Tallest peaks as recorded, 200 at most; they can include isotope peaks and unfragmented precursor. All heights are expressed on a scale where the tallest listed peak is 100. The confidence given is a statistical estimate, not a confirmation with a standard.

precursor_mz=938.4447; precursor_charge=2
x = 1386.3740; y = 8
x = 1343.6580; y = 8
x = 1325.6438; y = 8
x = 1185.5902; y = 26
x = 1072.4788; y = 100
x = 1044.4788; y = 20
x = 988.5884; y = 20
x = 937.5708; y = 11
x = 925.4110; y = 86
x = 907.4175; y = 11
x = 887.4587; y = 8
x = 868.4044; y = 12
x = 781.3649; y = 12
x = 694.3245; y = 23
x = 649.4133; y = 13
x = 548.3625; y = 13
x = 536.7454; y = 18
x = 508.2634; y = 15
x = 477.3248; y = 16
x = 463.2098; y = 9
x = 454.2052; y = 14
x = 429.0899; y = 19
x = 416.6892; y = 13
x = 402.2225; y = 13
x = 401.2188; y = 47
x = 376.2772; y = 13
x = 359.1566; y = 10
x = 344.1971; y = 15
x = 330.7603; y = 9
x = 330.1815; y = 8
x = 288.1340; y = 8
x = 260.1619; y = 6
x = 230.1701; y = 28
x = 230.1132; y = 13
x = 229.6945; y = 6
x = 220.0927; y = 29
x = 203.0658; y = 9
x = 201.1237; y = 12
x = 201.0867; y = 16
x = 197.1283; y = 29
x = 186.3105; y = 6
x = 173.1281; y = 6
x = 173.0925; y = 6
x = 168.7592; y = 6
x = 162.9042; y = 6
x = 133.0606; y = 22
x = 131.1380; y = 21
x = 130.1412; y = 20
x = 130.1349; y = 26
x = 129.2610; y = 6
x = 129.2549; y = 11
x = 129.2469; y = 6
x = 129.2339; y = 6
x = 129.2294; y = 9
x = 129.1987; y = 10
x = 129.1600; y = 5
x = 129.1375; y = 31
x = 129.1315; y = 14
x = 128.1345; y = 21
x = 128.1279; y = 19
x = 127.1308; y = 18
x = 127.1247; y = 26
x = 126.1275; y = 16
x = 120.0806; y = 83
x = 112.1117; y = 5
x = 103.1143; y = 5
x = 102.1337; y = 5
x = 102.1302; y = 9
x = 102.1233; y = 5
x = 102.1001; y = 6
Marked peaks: 133.0606 y1, 220.0927 y2, 508.2634 b2, 694.3245 b4, 781.3649 b5, 925.4110 b7, 1072.4788 b8, 203.0658 y2-NH3, 1044.4788 a8, 173.0925 internal-AE-CO, 173.1281 internal-IS-CO, 201.0867 internal-AE, 201.1237 internal-IS, 230.1132 internal-SAA, 359.1566 internal-SAAE, 120.0806 imm F, 230.1701 cleaved tag, 126.1275 reporter, 127.1247 reporter, 127.1308 reporter, 128.1279 reporter, 128.1345 reporter, 129.1315 reporter, 129.1375 reporter, 130.1349 reporter, 130.1412 reporter, 131.1380 reporter
Candidate sequences: {"(tmt)-YDADSSGFISAAELSN": "99%"}
Mods: a TMT 6/10/11-plex tag on the N-terminus | Molecular formula: C78[13C]4H123N18[15N]O31 | Calculated mass: 1874.8737 Da | Mass error: +0.6 ppm | Share of listed intensity explained: 59% | Bond coverage: 7 of 15 | Cleavage: one end was not made by the enzyme | Order taken from the database: Y1-D2, A3-D4, S6-G7, I9-L14

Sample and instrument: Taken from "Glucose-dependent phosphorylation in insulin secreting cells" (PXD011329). The sample was obtained from Rattus norvegicus. Recorded for this sample: strain: INS-1E; material: cell lysate; medium: Krebs-Ringer bicarbonate HEPES buffer; multiplexed conditions: high glucose 16.7 mM and low glucose 2.5 mM at 5, 30 and 60 min. Cleaved with trypsin. Data acquired on LTQ Orbitrap Elite.